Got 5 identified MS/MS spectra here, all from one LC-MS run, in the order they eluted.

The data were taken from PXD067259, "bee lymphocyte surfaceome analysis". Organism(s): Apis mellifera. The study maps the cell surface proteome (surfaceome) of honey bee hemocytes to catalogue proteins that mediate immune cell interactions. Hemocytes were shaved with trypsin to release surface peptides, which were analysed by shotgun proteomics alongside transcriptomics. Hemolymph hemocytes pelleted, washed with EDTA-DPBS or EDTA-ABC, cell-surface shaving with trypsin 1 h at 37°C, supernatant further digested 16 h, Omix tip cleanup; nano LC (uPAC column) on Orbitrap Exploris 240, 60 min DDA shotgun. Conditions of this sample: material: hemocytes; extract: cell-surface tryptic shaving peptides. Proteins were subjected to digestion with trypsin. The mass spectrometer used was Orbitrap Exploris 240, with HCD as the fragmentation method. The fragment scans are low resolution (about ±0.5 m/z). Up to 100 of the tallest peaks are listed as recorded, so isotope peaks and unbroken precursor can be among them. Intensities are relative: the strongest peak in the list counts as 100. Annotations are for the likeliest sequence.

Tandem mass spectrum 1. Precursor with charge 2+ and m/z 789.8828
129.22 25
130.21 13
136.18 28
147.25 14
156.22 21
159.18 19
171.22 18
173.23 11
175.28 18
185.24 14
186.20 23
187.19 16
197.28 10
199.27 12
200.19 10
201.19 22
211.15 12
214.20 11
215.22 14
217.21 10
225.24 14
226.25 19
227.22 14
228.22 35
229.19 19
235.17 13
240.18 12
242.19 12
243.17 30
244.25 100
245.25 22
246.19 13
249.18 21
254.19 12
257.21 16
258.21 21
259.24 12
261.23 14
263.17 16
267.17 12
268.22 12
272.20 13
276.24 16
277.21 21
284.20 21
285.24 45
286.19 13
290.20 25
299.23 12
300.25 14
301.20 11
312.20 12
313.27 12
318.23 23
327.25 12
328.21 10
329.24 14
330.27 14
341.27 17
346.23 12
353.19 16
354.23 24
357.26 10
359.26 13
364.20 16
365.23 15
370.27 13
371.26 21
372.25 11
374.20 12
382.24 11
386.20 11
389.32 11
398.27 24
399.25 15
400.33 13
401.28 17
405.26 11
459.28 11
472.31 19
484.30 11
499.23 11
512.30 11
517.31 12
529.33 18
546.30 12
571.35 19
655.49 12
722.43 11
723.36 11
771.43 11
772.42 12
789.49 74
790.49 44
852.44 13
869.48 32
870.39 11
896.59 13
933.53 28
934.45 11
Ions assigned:
129.22	y1-H2O
147.25	y1
211.15	b2-NH3
228.22	b2
243.17	y2-H2O
244.25	y2-NH3
257.21	a3
261.23	y2
267.17	b3-H2O
285.24	b3
370.27	a4
371.26	y3-H2O
389.32	y3
398.27	b4
499.23	b5
722.43	y6
933.53	y8
934.45	y8 iso1
Sequence: VQGITFPNGEM[+15.9949]QNK
Match probability: 99%

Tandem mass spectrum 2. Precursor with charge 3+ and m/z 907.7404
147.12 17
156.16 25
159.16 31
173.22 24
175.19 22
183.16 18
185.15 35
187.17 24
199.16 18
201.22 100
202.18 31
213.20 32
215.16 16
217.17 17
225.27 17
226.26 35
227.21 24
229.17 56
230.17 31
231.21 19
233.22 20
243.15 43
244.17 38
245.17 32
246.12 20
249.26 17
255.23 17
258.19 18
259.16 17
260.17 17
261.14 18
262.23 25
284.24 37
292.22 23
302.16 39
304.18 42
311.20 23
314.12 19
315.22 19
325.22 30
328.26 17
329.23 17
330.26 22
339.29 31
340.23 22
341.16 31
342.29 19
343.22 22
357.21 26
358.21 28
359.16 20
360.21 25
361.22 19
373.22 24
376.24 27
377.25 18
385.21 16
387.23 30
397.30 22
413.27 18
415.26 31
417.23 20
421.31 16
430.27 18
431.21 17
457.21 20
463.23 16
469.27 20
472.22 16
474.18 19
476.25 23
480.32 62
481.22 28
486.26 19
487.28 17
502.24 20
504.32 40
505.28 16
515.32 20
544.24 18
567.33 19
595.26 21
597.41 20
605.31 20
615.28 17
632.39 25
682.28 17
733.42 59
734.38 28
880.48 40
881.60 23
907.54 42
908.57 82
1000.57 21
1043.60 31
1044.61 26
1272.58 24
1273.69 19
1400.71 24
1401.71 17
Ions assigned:
175.19	y1
201.22	a2
229.17	b2
262.23	y2
358.21	y3-H2O
360.21	b3
376.24	y3
457.21	b4-NH3
474.18	b4
486.26	y4-H2O
504.32	y4
505.28	y4 iso1
632.39	y5
733.42	y6
734.38	y6 iso1
880.48	y7
881.60	y7 iso1
1043.60	y8
1044.61	y8 iso1
1272.58	y10
1400.71	y11
1401.71	y11 iso1
Sequence: DIMNDFNQQTIQNDYFTQQNSR at M+1
Match probability: 98%

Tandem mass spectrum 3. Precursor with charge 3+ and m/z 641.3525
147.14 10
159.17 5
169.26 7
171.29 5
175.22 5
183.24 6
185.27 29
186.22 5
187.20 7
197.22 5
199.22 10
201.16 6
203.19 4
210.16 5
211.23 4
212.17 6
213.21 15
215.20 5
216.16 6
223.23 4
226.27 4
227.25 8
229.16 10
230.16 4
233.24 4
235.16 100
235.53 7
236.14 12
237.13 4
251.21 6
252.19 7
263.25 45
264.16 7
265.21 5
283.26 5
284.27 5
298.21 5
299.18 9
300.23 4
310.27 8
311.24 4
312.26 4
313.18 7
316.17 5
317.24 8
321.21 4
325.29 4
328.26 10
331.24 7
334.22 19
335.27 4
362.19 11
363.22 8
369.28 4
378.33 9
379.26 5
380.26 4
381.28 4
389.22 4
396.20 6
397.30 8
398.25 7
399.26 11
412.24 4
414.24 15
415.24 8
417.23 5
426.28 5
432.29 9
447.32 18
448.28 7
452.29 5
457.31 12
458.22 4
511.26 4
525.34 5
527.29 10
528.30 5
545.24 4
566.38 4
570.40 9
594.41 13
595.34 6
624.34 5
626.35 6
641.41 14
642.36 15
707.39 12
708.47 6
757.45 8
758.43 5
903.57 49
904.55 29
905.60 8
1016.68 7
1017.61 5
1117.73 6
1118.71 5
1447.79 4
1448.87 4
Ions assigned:
147.14	y1
229.16	y3^2+
235.16	a2
263.25	b2
310.27	y2
334.22	a3
362.19	b3
447.32	a4
452.29	y7^2+
457.31	y3
458.22	y3 iso1
570.40	y4
707.39	y5
708.47	y5 iso1
903.57	y7
904.55	y7 iso1
1016.68	y8
1017.61	y8 iso1
1117.73	y9
1118.71	y9 iso1
1447.79	y12
Sequence: YVVIDSQTIPVHIFYK
Match probability: 99%

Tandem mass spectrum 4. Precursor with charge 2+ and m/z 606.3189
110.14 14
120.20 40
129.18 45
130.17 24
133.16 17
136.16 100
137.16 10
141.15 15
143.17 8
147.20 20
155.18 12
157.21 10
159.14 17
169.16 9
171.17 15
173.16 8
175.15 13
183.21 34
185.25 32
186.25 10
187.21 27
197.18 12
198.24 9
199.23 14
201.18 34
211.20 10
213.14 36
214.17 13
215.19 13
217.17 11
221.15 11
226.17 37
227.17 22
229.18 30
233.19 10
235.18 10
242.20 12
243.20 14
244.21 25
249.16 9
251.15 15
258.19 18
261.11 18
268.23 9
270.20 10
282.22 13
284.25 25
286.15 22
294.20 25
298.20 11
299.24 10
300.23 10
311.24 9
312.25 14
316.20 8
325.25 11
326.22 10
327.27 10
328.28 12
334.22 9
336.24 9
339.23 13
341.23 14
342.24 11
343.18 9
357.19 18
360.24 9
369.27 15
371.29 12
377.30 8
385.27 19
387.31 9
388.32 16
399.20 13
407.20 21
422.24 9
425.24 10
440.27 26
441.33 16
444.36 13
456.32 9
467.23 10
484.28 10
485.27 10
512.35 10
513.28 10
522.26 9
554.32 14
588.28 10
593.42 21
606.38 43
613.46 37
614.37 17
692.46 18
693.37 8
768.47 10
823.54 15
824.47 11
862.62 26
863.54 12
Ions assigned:
120.20	imm(F)
129.18	y1-H2O
136.16	imm(Y)
147.20	y1
159.14	a2
169.16	b2-H2O
187.21	b2
294.20	y2
407.20	b4
522.26	y4
593.42	y5
692.46	y6
693.37	y6 iso1
862.62	y8
863.54	y8 iso1
Sequence: ADYGLVADLFK
Match probability: 99%

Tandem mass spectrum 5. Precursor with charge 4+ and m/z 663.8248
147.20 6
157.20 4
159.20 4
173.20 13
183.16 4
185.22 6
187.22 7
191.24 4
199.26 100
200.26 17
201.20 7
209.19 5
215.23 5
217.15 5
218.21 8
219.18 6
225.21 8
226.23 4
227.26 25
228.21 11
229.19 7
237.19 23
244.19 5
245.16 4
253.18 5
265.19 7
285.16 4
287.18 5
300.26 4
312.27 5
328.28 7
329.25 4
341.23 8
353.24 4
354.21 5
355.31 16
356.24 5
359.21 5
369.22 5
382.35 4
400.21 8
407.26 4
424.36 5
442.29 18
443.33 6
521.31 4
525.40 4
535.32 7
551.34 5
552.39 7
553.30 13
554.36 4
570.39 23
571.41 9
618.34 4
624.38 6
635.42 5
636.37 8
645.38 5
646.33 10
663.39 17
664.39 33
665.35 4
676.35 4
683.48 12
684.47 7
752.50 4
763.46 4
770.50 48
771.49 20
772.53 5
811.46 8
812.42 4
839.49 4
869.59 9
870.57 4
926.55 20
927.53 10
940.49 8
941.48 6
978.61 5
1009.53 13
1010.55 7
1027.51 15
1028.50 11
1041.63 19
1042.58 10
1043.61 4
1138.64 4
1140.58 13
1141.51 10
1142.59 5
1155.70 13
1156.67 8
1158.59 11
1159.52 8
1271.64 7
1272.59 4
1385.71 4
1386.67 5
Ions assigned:
147.20	y1
199.26	a2
218.21	y2
227.26	b2
300.26	a3
328.28	b3
355.31	y3
356.24	y3 iso1
424.36	y4-H2O
442.29	y4
443.33	y4 iso1
521.31	y10^2+
552.39	y5-H2O
553.30	y5-NH3
554.36	y5-NH3 iso1
570.39	y5
571.41	y5 iso1
683.48	y6
684.47	y6 iso1
752.50	y7-H2O
770.50	y7
771.49	y7 iso1
869.59	y8
870.57	y8 iso1
926.55	y9
927.53	y9 iso1
1041.63	y10
1042.58	y10 iso1
1140.58	b20-H2O^2+
1155.70	y11
1156.67	y11 iso1
Sequence: LITYFDHFESMLNN[+0.9840]GVSIQSHAK
Match probability: 95%